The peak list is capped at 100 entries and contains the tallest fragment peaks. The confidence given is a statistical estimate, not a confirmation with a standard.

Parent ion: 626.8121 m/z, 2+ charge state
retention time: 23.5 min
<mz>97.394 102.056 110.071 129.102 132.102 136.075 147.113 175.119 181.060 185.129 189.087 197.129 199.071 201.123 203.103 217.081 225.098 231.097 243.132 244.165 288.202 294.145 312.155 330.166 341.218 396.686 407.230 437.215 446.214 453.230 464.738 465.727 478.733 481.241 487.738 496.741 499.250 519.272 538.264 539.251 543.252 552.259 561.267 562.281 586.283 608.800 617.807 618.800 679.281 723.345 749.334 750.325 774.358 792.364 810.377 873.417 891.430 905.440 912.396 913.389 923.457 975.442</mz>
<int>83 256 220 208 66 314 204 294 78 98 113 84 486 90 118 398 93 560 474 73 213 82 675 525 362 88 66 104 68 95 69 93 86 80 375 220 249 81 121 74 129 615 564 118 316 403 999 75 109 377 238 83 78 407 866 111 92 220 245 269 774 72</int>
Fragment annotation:
ion	m/z
y1	132.102
y4	499.250
y5	586.283
y6	723.345
y7	810.377
y8	923.457
y10^2+	562.281
b2	217.081
b3	330.166
b8	891.430
b8^2+	446.214
b9^2+	496.741
b10^2+	561.267
y2-H2O	243.132
y4-H2O	481.241
y7-H2O	792.364
y7-H2O^2+	396.686
y8-H2O	905.440
y8-H2O^2+	453.230
b2-H2O	199.071
b3-H2O	312.155
b8-H2O	873.417
b8-H2O^2+	437.215
b9-H2O^2+	487.738
b10-H2O^2+	552.259
a1	102.056
a2	189.087
prec-H2O^2+	617.807
SI internal	201.123
TE-CO internal	203.103
SH internal	225.098
TE internal	231.097
immonium H	110.071
Possible peptides: {"ESILSHSHTEL": 0.99}
Error: +0.1 ppm
Intensity explained: 71%
Bond coverage: 10 of 10
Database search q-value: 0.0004

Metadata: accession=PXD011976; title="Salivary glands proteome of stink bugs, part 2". This one is from Nezara viridula. Sample details: material: salivary glands; sex and stage: mature female; extract: soluble protein extract, trypsin digest. Cleavage enzyme: trypsin. Source instrument: Q Exactive Plus.